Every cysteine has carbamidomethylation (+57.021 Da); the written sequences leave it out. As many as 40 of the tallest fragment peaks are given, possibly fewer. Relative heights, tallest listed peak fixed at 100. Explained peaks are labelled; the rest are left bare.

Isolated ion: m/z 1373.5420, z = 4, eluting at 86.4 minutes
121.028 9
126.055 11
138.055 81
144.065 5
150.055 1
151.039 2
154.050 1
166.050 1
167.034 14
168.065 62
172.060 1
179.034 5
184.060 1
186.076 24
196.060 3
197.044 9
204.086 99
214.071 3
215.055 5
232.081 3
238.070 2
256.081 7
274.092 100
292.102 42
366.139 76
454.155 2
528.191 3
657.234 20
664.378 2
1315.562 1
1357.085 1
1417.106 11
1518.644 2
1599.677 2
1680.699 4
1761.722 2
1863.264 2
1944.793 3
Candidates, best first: no peptide assigned

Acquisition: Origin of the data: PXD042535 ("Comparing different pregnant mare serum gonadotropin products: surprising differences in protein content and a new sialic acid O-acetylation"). The sample material stems from Equus caballus. Sample details: material: pregnant mare serum gonadotropin product; product: company D. Digestion: trypsin. Instrument for these spectra: Q Exactive.